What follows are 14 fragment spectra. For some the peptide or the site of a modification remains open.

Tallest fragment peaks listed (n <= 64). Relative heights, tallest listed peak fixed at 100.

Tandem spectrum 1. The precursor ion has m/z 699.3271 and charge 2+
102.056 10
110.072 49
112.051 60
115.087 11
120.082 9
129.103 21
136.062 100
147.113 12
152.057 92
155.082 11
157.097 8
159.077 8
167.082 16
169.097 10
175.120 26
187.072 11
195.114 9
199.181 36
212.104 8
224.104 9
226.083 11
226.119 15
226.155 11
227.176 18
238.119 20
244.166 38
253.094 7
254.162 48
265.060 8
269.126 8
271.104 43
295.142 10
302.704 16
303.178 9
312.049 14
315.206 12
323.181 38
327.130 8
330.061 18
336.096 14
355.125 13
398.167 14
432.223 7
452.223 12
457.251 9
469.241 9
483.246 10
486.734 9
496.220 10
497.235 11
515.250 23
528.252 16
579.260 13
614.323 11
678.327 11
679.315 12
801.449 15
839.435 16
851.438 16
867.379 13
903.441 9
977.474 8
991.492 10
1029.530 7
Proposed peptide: ILTS(ph)PQVM(ox)EAGR
Reliability: 85%
Lower-ranked matches: n/a
Chemical formula: C55H97N16O22PS
Theoretical neutral mass: 1396.6422 Da
Cleavages seen: 7 of 11
Organism: Neurospora crassa
Observed mass: 1396.640 Da
Matched peaks: imm E at 102.056, y1 at 175.120, a2 at 199.181, b2 at 227.176, y3 at 303.178, y4 at 432.223, y8²⁺ at 452.223, y9-H3PO4²⁺ at 486.734, y5 at 579.260, y6 at 678.327, y8 at 903.441

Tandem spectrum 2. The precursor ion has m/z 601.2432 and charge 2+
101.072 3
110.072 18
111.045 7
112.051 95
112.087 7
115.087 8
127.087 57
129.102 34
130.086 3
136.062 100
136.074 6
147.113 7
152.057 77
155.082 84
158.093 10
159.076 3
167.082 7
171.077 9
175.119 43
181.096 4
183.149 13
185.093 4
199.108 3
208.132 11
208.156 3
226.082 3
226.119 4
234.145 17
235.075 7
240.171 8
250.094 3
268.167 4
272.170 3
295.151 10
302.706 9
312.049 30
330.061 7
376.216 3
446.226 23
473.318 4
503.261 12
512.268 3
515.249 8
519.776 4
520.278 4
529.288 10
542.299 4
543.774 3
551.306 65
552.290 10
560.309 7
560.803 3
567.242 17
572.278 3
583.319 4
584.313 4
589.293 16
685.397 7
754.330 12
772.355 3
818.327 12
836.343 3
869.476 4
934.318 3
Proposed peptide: GPISM(ox)SS(ph)PDSK
Reliability: 75%
Lower-ranked matches: GPIS(ph)M(ox)SSPDSK - 15%; GPISM(ox)S(ph)SPDSK - 10%
Localization is not certain.
Organism: Neurospora crassa
Observed mass: 1200.472 Da
Matched peaks for the first candidate: a2 at 127.087, y1-H2O at 129.102, y1-NH3 at 130.086, y1 at 147.113, b2 at 155.082, y2 at 234.145, a3 at 240.171, b3 at 268.167, y4 at 446.226, y5-H3PO4 at 515.249, y8-H3PO4 at 836.343, y8 at 934.318

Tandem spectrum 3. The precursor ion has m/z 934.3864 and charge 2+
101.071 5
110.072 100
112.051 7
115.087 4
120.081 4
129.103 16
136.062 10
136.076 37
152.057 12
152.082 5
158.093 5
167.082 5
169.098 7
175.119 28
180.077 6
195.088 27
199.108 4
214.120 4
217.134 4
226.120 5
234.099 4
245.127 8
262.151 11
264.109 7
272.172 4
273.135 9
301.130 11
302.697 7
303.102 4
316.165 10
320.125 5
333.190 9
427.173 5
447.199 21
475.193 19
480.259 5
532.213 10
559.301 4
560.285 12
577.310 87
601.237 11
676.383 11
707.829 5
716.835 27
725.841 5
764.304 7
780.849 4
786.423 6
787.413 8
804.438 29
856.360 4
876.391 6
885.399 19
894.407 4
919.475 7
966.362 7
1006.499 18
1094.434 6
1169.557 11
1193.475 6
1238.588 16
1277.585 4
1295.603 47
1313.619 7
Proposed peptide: SSYHGS(ph)YSDQVPFASR
Reliability: 99%
Lower-ranked matches: n/a
Chemical formula: C78H111N22O30P
Theoretical neutral mass: 1866.7574 Da
Cleavages seen: 12 of 15
Organism: Neurospora crassa
Observed mass: 1866.758 Da
Matched peaks: imm Q at 101.071, imm H at 110.072, imm F at 120.081, imm Y at 136.076, y1-NH3 at 158.093, y1 at 175.119, int. HG at 195.088, y2-NH3 at 245.127, y2 at 262.151, int. YH-CO at 273.135, int. YH at 301.130, y3-NH3 at 316.165, b3-H2O at 320.125, y3 at 333.190, a4 at 447.199, b4 at 475.193, y4 at 480.259, b5 at 532.213, y5-H2O at 559.301, y5-NH3 at 560.285, y5 at 577.310, b6-H3PO4 at 601.237, y6 at 676.383, y13-H3PO4²⁺ at 716.835, b7-H3PO4 at 764.304, y7-H2O at 786.423, y7-NH3 at 787.413, y7 at 804.438, parent-H3PO4²⁺ at 885.399, y8 at 919.475, b9-H3PO4 at 966.362, y9 at 1006.499, b10-H3PO4 at 1094.434, y10 at 1169.557, b11-H3PO4 at 1193.475, y11-H3PO4 at 1238.588, y12-H3PO4 at 1295.603

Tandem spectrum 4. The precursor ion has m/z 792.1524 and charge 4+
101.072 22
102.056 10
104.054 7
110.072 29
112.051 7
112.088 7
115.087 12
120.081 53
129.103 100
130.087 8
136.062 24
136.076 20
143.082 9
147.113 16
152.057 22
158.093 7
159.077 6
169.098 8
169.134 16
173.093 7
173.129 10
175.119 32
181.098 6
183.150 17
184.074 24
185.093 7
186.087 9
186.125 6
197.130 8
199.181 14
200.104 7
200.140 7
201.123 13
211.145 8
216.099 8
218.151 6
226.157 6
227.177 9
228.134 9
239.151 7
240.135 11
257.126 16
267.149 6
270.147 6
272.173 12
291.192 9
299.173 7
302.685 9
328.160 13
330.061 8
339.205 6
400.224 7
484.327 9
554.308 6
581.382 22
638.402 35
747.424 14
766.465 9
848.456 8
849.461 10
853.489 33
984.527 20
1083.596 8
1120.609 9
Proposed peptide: KSSSIVQKPVEEFDKT(ph)AQVMSQGPPVIR
Reliability: 40%
Lower-ranked matches: KSSS(ph)IVQKPVEEFDKTAQVMSQGPPVIR - 20%; KSS(ph)SIVQKPVEEFDKTAQVMSQGPPVIR - 15%; KS(ph)SSIVQKPVEEFDKTAQVMSQGPPVIR - 10%
Localization is not certain.
Organism: Neurospora crassa
Observed mass: 3164.580 Da
Matched peaks for the first candidate: imm Q at 101.072, imm E at 102.056, imm M at 104.054, imm R-NH3 at 112.088, imm F at 120.081, b3-H2O²⁺ at 143.082, y1-NH3 at 158.093, y1 at 175.119, y5²⁺ at 291.192, int. AQV at 299.173, y4 at 484.327, y5 at 581.382, y6 at 638.402, y14-H3PO4²⁺ at 747.424, y7 at 766.465, y8 at 853.489, y9 at 984.527, y10 at 1083.596

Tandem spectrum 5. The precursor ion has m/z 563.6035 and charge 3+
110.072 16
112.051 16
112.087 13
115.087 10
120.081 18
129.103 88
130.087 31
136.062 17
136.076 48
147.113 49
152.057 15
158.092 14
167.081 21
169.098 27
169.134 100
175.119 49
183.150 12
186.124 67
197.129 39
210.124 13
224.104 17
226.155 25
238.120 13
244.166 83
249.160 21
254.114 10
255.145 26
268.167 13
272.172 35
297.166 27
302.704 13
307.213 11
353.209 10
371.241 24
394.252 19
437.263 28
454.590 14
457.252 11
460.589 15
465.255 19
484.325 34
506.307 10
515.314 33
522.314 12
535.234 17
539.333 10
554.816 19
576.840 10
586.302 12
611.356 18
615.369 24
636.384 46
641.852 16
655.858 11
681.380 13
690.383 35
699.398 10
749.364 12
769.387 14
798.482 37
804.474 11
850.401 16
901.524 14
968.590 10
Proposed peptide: LPSRKS(ph)S(ph)GTMIVPR
Reliability: 25%
Lower-ranked matches: LPS(ph)RKSS(ph)GTMIVPR - 25%; LPS(ph)RKS(ph)SGTMIVPR - 15%; LPSRKS(ph)SGT(ph)MIVPR - 10%
Localization is not certain.
Observed mass: 1687.789 Da
Matched peaks for the first candidate: imm R-NH3 at 112.087, y1-NH3 at 158.092, y1 at 175.119, a2 at 183.150, y3²⁺ at 186.124, y2-NH3 at 255.145, y2 at 272.172, y3 at 371.241, y4 at 484.325, y5 at 615.369

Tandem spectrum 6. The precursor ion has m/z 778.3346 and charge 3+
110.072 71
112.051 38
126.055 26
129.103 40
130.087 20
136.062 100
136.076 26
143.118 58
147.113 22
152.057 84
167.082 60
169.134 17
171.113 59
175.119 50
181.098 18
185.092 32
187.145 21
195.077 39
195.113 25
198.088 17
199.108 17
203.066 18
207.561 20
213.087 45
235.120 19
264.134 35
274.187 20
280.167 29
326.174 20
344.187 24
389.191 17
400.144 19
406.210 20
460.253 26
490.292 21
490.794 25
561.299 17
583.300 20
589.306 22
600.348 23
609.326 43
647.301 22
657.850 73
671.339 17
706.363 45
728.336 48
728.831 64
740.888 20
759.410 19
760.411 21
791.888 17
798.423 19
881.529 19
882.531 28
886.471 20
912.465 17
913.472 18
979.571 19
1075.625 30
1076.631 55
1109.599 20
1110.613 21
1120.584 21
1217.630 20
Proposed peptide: SDSQVS(ph)APS(ph)PPPHSQAPGGLTR
Reliability: 40%
Lower-ranked matches: SDS(ph)QVSAPS(ph)PPPHSQAPGGLTR - 40%; S(ph)DSQVSAPS(ph)PPPHSQAPGGLTR - 5%
Localization is not certain.
Organism: Neurospora crassa
Observed mass: 2331.982 Da
Matched peaks for the first candidate: imm H at 110.072, y1 at 175.119, b2 at 203.066, b4-H2O at 400.144, y6 at 600.348, y12²⁺ at 609.326, y13²⁺ at 657.850, y15-H3PO4²⁺ at 740.888, y9 at 886.471, y11 at 1120.584, y12 at 1217.630

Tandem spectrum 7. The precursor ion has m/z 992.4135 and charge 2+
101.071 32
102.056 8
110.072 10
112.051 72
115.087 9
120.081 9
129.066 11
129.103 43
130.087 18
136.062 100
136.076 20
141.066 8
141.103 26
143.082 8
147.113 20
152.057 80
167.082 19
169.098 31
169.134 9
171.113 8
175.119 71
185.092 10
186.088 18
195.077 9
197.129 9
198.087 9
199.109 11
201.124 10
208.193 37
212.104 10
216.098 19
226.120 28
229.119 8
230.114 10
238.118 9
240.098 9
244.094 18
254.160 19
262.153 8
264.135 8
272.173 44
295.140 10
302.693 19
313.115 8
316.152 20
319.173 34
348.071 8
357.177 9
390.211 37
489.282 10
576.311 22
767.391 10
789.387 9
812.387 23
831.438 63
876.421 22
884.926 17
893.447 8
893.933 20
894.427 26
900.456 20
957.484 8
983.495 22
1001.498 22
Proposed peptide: IDQSYM(ox)MTS(ph)PSASVAGSR
Reliability: 95%
Lower-ranked matches: n/a
Chemical formula: C77H127N22O33PS2
Theoretical neutral mass: 1982.8115 Da
Cleavages seen: 9 of 17
Organism: Neurospora crassa
Observed mass: 1982.812 Da
Matched peaks: imm Q at 101.071, imm Y at 136.076, y1 at 175.119, int. AGS-H2O at 198.087, a2 at 201.124, int. AGS at 216.098, b2 at 229.119, y2 at 262.153, y3 at 319.173, b3 at 357.177, y4 at 390.211, y5 at 489.282, y6 at 576.311, y9 at 831.438, y10-H3PO4 at 900.456, y11-H3PO4 at 1001.498

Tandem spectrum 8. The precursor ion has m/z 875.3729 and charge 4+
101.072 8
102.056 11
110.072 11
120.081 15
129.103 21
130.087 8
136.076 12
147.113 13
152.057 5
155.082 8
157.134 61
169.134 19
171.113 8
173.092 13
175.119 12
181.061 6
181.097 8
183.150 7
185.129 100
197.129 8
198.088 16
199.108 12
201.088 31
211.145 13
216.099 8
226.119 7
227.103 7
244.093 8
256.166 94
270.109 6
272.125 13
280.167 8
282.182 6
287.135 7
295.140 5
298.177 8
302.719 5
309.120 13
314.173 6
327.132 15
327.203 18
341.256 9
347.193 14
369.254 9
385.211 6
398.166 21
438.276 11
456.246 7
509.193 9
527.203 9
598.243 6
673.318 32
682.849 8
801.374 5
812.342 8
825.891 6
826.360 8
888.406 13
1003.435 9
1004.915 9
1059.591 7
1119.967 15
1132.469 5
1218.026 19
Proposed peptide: ALALAEAES(ph)QPVTESEAAHDEHEDSGAPNDAEK
Reliability: 90%
Lower-ranked matches: n/a
Chemical formula: C140H217N40O63P
Theoretical neutral mass: 3497.4744 Da
Cleavages seen: 14 of 32
Organism: Neurospora crassa
Observed mass: 3497.462 Da
Matched peaks: imm Q at 101.072, imm E at 102.056, imm H at 110.072, y1-H2O at 129.103, y1-NH3 at 130.087, y1 at 147.113, a2 at 157.134, int. PV-CO at 169.134, int. AE-CO at 173.092, b2 at 185.129, int. PV at 197.129, int. SGA-H2O at 198.088, int. AE at 201.088, int. SGA at 216.099, int. QP at 226.119, b3 at 256.166, int. AEA at 272.125, int. PVT-H2O at 280.167, int. PVT at 298.177, int. LAE at 314.173, int. PND at 327.132, a4 at 341.256, y3 at 347.193, b4 at 369.254, int. ALAE at 385.211, int. APND at 398.166, y17³⁺ at 598.243, y6 at 673.318, y8 at 801.374, y23³⁺ at 812.342, y9 at 888.406, y10 at 1003.435, y19²⁺ at 1004.915, y21²⁺ at 1119.967, y11 at 1132.469, y23²⁺ at 1218.026

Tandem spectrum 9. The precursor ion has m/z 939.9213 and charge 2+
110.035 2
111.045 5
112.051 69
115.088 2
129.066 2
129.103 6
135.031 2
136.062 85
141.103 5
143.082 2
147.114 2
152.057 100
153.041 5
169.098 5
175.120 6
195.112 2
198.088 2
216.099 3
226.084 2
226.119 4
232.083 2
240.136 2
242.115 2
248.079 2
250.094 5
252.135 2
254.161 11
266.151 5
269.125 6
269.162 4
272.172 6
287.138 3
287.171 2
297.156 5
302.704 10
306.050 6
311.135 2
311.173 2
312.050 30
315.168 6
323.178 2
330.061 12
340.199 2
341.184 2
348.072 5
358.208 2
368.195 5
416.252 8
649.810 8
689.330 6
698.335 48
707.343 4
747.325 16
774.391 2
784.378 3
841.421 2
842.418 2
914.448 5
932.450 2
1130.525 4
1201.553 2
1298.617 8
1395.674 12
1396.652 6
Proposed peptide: AGSVAPPASEAS(ph)GGGGGGAVSR
Reliability: 55%
Lower-ranked matches: AGSVAPPAS(ph)EASGGGGGGAVSR - 30%; AGSVAPPASEASGGGGGGAVS(ph)R - 5%
Localization is not certain.
Organism: Neurospora crassa
Observed mass: 1877.828 Da
Matched peaks for the first candidate: b2 at 129.066, y1 at 175.120, b3-H2O at 198.088, b3 at 216.099, int. APP at 266.151, a4 at 287.171, b4-H2O at 297.156, b4 at 315.168, b5-H2O at 368.195, y16-H3PO4²⁺ at 649.810, y17-H3PO4²⁺ at 698.335, y17²⁺ at 747.325, y10 at 774.391, y12-H3PO4 at 914.448, y14-H3PO4 at 1130.525, y15-H3PO4 at 1201.553, y16-H3PO4 at 1298.617, y17-H3PO4 at 1395.674

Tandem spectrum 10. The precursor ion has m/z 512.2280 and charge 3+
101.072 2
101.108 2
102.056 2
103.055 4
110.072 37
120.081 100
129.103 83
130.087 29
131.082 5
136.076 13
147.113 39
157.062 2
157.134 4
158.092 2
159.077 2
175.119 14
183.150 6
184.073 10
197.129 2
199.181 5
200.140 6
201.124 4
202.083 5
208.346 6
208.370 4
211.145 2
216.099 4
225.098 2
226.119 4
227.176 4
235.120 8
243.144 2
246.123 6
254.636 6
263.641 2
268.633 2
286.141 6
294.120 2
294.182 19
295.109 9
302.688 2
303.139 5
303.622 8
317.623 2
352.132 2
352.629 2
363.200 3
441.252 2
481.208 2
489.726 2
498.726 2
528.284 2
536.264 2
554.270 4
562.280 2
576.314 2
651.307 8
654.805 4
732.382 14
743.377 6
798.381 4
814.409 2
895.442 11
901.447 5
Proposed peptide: KNSS(ph)HSATNSFFK
Reliability: 80%
Lower-ranked matches: KNS(ph)SHSATNSFFK - 20%
Localization is not certain.
Organism: Neurospora crassa
Observed mass: 1533.662 Da
Matched peaks for the first candidate: a1 at 101.108, imm H at 110.072, imm F at 120.081, y1-H2O at 129.103, y1-NH3 at 130.087, int. SA-CO at 131.082, y1 at 147.113, int. SA at 159.077, int. NS-H2O at 184.073, int. NS at 202.083, int. TN at 216.099, int. HS at 225.098, b2-NH3 at 226.119, b2 at 243.144, b5-H3PO4²⁺ at 268.633, y2 at 294.182, b5²⁺ at 317.623, b6-H2O²⁺ at 352.132, b6-NH3²⁺ at 352.629, y3 at 441.252, b10-H3PO4²⁺ at 498.726, y4 at 528.284, b5-H3PO4 at 536.264, y10-H3PO4²⁺ at 554.270, y12-H3PO4²⁺ at 654.805, y6 at 743.377, y7 at 814.409, y8 at 901.447

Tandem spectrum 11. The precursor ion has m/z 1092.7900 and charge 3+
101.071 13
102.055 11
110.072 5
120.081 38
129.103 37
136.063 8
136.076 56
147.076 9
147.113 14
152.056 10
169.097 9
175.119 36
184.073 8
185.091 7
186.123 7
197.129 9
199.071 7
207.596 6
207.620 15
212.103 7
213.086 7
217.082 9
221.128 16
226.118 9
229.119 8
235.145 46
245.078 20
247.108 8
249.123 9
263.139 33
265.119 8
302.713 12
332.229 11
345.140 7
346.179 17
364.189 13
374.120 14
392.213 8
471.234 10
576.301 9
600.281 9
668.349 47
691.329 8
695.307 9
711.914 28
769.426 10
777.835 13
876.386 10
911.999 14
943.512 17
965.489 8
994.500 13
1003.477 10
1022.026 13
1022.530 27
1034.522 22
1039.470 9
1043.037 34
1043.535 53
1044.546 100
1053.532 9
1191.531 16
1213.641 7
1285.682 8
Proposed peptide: ARQDEFEES(ph)DDEDM(ox)AQANGVFKPNGPQR
Reliability: 90%
Lower-ranked matches: n/a
Chemical formula: C131H199N40O55PS
Theoretical neutral mass: 3275.3463 Da
Cleavages seen: 6 of 27
Organism: Neurospora crassa
Observed mass: 3275.348 Da
Matched peaks: imm Q at 101.071, imm E at 102.055, imm F at 120.081, y1 at 175.119, b4 at 471.234, y6 at 668.349, b7 at 876.386, y8 at 943.512, y11 at 1213.641

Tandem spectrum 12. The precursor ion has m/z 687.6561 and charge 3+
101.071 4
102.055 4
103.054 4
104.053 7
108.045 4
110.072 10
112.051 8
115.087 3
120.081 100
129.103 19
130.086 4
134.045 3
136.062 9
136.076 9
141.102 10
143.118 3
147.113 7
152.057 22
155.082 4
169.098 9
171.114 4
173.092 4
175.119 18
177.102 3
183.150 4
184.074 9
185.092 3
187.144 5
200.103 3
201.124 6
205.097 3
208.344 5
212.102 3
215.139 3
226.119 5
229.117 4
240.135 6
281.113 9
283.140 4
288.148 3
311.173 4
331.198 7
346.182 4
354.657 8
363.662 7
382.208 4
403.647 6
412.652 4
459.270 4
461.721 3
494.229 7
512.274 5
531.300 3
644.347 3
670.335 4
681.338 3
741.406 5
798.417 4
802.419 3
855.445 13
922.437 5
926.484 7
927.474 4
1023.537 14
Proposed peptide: RMS(ph)HMTLTPAGGPNALGNR
Reliability: 65%
Lower-ranked matches: RMSHMT(ph)LTPAGGPNALGNR - 30%
Localization is not certain.
Organism: Neurospora crassa
Observed mass: 2059.946 Da
Matched peaks for the first candidate: imm M at 104.053, imm H at 110.072, y1 at 175.119, int. GGP at 212.102, int. PAG at 226.119, int. PNA at 283.140, b2 at 288.148, y3 at 346.182, b6-H3PO4²⁺ at 363.662, b6-H2O²⁺ at 403.647, b6²⁺ at 412.652, y4 at 459.270, b4-H3PO4 at 494.229, y11²⁺ at 512.274, y6 at 644.347, y7 at 741.406, y8 at 798.417, y9 at 855.445, y10 at 926.484, y11 at 1023.537

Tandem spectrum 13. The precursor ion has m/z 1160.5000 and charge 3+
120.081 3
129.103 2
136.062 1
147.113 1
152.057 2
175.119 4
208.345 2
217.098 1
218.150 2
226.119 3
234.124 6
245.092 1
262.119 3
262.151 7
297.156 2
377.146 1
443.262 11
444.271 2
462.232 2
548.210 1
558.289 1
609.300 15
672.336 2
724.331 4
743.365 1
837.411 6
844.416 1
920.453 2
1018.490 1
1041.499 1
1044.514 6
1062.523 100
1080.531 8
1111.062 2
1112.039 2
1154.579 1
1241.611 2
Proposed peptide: NFDNGPSGSNEGHQNLSGQSISLS(ph)QTANDPQAK
Reliability: 80%
Lower-ranked matches: NFDNGPSGSNEGHQNLSGQSIS(ph)LSQTANDPQAK - 5%
Localization is not certain.
Organism: Neurospora crassa
Observed mass: 3478.478 Da
Matched peaks for the first candidate: imm F at 120.081, y1-H2O at 129.103, y1 at 147.113, y2 at 218.150, a2 at 234.124, b2-NH3 at 245.092, b2 at 262.119, b3 at 377.146, y4 at 443.262, b5 at 548.210, y5 at 558.289, y6 at 672.336, y7 at 743.365, y8 at 844.416, y10-H3PO4 at 1041.499, y11-H3PO4 at 1154.579, y12-H3PO4 at 1241.611

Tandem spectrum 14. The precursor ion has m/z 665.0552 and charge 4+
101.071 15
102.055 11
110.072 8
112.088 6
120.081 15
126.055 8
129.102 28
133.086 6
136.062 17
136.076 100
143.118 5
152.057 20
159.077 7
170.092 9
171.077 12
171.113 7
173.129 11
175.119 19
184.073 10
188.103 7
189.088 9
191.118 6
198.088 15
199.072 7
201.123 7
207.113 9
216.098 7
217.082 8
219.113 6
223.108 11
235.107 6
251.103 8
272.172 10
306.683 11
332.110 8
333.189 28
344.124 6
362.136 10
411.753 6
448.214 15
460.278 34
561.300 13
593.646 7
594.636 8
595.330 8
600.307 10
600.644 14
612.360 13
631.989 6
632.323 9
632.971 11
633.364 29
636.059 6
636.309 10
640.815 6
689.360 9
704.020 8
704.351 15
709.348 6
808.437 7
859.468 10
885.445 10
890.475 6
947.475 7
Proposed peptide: QSYASEDYENEVRS(ph)PPLPSRPR
Reliability: 85%
Lower-ranked matches: n/a
Chemical formula: C110H170N33O42P
Theoretical neutral mass: 2656.1919 Da
Cleavages seen: 6 of 21
Organism: Neurospora crassa
Observed mass: 2656.192 Da
Matched peaks: a1 at 101.071, imm E at 102.055, imm R-NH3 at 112.088, imm Y at 136.076, y1 at 175.119, a2 at 188.103, b2-H2O at 198.088, b2-NH3 at 199.072, b2 at 216.098, y2 at 272.172, y5²⁺ at 306.683, int. SED at 332.110, b3-NH3 at 362.136, y7²⁺ at 411.753, y8²⁺ at 460.278, y5-NH3 at 595.330, y5 at 612.360, y14-H3PO4²⁺ at 808.437, y16-H3PO4²⁺ at 947.475

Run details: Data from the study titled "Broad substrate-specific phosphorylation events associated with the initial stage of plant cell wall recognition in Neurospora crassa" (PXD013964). The origin of the sample is Neurospora crassa. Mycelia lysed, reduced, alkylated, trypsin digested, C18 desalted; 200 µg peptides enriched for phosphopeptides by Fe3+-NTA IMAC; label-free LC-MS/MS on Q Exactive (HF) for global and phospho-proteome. Protein cleavage by trypsin.